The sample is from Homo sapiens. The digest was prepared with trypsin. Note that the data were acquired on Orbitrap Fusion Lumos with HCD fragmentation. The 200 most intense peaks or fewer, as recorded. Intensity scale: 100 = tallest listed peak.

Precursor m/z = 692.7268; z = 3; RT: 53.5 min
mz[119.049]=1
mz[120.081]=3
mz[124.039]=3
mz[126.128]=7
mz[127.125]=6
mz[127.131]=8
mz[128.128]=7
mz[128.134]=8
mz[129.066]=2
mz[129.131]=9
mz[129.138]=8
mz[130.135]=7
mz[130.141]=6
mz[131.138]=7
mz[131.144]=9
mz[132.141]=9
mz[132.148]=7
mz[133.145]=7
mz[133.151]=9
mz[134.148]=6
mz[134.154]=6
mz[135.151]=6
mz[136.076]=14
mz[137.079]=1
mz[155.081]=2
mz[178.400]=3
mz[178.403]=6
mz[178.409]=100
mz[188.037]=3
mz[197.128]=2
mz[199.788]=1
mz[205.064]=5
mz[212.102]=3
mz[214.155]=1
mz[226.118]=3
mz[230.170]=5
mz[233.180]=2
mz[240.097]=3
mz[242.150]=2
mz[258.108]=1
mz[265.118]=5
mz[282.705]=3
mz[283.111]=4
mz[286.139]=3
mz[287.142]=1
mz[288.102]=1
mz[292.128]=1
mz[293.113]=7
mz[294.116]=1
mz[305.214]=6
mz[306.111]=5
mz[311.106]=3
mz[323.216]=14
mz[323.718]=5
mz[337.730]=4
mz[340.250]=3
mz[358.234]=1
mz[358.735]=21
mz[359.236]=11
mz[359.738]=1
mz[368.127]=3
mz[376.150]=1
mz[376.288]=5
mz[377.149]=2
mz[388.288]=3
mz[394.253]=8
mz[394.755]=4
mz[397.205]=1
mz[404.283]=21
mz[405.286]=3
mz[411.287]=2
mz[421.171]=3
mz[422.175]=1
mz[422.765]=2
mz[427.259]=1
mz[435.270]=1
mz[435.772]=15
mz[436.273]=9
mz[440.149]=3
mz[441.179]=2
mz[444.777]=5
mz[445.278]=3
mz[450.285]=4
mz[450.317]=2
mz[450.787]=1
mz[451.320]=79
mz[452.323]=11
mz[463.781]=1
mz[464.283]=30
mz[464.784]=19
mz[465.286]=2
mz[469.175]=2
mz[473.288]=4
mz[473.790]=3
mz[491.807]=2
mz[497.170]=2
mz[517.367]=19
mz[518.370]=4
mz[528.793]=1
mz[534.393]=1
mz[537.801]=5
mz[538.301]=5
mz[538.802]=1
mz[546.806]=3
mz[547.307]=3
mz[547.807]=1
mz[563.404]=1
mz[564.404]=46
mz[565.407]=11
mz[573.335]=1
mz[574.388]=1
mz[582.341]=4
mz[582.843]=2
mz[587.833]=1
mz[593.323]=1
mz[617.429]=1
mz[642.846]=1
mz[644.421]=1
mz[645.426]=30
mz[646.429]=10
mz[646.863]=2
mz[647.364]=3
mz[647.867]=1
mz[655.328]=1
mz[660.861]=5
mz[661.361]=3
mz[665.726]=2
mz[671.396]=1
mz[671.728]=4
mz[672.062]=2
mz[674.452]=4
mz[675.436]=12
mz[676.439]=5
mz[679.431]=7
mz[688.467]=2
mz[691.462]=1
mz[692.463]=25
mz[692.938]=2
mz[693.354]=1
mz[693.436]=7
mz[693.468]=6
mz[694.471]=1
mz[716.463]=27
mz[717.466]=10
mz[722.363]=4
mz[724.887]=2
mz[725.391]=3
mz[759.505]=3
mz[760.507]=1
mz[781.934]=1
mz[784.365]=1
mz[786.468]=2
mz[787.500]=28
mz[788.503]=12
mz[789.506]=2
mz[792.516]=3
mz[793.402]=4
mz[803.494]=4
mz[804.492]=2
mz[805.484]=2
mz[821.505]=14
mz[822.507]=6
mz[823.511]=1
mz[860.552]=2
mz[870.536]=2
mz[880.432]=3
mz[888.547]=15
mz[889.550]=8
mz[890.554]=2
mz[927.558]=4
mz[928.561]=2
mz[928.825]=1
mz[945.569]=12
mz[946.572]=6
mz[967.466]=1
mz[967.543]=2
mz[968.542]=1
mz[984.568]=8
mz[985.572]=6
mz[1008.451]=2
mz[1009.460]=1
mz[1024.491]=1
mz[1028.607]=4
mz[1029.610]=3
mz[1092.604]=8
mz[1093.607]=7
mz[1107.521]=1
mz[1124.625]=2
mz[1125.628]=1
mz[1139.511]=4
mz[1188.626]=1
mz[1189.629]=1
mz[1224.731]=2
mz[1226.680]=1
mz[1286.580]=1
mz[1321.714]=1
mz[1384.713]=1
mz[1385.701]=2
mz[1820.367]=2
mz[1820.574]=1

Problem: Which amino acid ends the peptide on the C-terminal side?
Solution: It is lysine (K).

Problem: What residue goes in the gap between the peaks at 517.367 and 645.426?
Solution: A residue mass of 128.059, that of glutamine (Q), matches the observed gap of 128.059.

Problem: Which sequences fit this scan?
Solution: (tmtpro)-VLQAATGM(ox)YEQLK(tmtpro)
Certainty: high, 99%
Competing matches: nothing close

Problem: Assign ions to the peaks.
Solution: 451.320 = y1; 564.404 = y2; 282.705 = y2 2+; 821.505 = y4; 984.568 = y5; 1188.626 = y7; 404.283 = b1; 517.367 = b2; 645.426 = b3; 716.463 = b4; 787.500 = b5; 888.547 = b6; 945.569 = b7; 1092.604 = b8; 1384.713 = b10; 674.452 = y3-H2O; 675.436 = y3-NH3; 803.494 = y4-H2O; 967.543 = y5-NH3; 1124.625 = y7-CH4SO; 870.536 = b6-H2O; 927.558 = b7-H2O; 1028.607 = b8-CH4SO; 376.288 = a1; 617.429 = a3; 688.467 = a4; 759.505 = a5; 860.552 = a6; 671.396 = precursor-CH4SO 3+; 205.064 = internal GM(ox); 214.155 = internal LQ-CO; 240.097 = internal EQ-H2O; 242.150 = internal LQ; 258.108 = internal EQ; 265.118 = internal YE-CO; 283.111 = internal M(ox)Y-CO; 288.102 = internal TGM(ox)-H2O; 293.113 = internal YE; 306.111 = internal TGM(ox); 311.106 = internal M(ox)Y; 368.127 = internal GM(ox)Y; 377.149 = internal ATGM(ox); 421.171 = internal YEQ; 440.149 = internal M(ox)YE; 469.175 = internal TGM(ox)Y; 497.170 = internal GM(ox)YE; 136.076 = imm(Y); 305.214 = cleaved tag; 126.128 = reporter; 127.125 = reporter; 127.131 = reporter; 128.128 = reporter; 128.134 = reporter; 129.131 = reporter; 129.138 = reporter; 130.135 = reporter; 130.141 = reporter; 131.138 = reporter; 131.144 = reporter; 132.141 = reporter; 132.148 = reporter; 133.145 = reporter; 133.151 = reporter; 134.148 = reporter; 134.154 = reporter; 135.151 = reporter; 137.079 = imm(Y) isotope; 294.116 = internal YE isotope; 405.286 = b1 isotope; 422.175 = internal YEQ isotope; 452.323 = y1 isotope; 518.370 = b2 isotope; 565.407 = y2 isotope; 646.429 = b3 isotope; 676.439 = y3-NH3 isotope; 717.466 = b4 isotope; 760.507 = a5 isotope; 788.503 = b5 isotope; 789.506 = b5 2nd isotope; 804.492 = y4-H2O isotope; 822.507 = y4 isotope; 823.511 = y4 2nd isotope; 889.550 = b6 isotope; 890.554 = b6 2nd isotope; 928.561 = b7-H2O isotope; 946.572 = b7 isotope; 968.542 = y5-NH3 isotope; 985.572 = y5 isotope; 1029.610 = b8-CH4SO isotope; 1093.607 = b8 isotope; 1125.628 = y7-CH4SO isotope; 1189.629 = y7 isotope

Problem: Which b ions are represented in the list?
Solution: b1, b2, b3, b4, b5, b6, b7, b8 and b10.

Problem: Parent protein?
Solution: 26S proteasome non-ATPase regulatory subunit 8 (PSMD8, P48556), residues 87 to 99.

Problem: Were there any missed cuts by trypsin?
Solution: None were missed.